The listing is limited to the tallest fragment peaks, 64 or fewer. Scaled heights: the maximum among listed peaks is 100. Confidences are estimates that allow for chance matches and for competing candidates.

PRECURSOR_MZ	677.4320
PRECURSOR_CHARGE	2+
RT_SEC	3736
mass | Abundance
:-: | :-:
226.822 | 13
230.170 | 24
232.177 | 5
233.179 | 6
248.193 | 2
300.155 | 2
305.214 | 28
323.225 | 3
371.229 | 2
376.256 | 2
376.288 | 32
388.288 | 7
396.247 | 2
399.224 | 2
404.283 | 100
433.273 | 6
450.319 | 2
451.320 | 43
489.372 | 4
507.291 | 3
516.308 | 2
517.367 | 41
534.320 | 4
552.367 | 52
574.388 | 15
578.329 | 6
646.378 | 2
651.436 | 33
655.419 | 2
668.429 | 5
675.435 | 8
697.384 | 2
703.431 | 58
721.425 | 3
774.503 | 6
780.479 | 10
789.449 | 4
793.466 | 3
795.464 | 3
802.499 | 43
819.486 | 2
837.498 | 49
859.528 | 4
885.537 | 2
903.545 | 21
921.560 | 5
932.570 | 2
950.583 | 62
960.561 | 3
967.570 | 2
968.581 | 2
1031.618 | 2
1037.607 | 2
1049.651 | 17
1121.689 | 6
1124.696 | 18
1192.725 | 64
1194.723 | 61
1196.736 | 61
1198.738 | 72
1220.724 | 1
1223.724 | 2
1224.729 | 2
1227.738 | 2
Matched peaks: y1+ +K(tmtpro) at 451.320; y2+ +T at 552.367; y3+ +V at 651.436; y4+ +E at 780.479; y5+ +G at 837.498; y6+ +L at 950.583; b1+ +(tmtpro)-V at 404.283; b2+ +L at 517.367; b3+ +G at 574.388; b4+ +E at 703.431; b5+ +V at 802.499; b6+ +T at 903.545; y5-H2O+ at 819.486; y6-H2O+ at 932.570; b6-H2O+ at 885.537; a1+ at 376.288; a2+ at 489.372; a4+ at 675.435; a5+ at 774.503; p-H2O++ at 668.429; int(LGE) at 300.155; int(LGEV) at 399.224; whole tag at 305.214
Suggested sequence: (tmtpro)-VLGEVTK(tmtpro)
Posterior probability: 99%
Next best: none in contention
Elemental formula: C49[13C]14H110N10[15N]4O17
Calculated monoisotopic mass: 1352.8524 Da
Precursor mass error: -2.2 ppm
Intensity explained: 59%
Backbone bonds with an ion: 6 of 6
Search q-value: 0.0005
Protein match: GMP synthase [glutamine-hydrolyzing] (guaA, Q6MLD2)
Residues: 393-399

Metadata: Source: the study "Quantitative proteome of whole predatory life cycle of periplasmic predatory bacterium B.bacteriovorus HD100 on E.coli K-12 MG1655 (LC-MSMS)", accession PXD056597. The sample analysed here came from Bdellovibrio bacteriovorus HD100. Sample details: strain: HD100 and K-12 MG1655; material: cell pellet; genotype: wild type; medium: Ca/HEPES buffer. For digestion, trypsin was used. Spectra were acquired on Orbitrap Fusion Lumos.